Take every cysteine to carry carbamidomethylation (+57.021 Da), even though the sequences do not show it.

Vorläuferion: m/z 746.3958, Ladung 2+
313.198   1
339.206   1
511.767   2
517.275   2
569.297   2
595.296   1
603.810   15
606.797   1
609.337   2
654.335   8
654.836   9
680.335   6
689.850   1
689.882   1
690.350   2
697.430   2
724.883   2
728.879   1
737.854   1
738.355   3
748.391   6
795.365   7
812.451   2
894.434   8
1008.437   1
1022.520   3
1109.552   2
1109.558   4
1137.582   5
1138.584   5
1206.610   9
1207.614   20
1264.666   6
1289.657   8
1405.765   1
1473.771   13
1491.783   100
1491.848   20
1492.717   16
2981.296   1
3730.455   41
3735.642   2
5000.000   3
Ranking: {"LATPSKVDYNEVR": "very high, 99%"}
PTMs: none
Explained intensity: 55%
Bonds covered: 9 of 12
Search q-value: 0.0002
Residues the ladder does not order: N10-R13
Annotation:
y8(2+) 511.77
y4 517.28
y10-NH3(2+) 595.30
y10(2+) 603.81
y11(2+) 654.34
y11(2+)+i 654.84
y5 680.34
y12(2+) 689.85
int PSKVDY 690.35
b7 697.43
y6 795.37
b8 812.45
y7 894.43
y8 1022.52
y9 1109.56
y10 1206.61
y11-H2O 1289.66
prec 1491.78

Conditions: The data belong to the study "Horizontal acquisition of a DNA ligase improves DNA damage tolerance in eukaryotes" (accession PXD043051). Species sampled: Adineta vaga. Sample details: material: whole animal soluble protein extract. The enzyme used for digestion was trypsin. Which instrument? timsTOF Pro.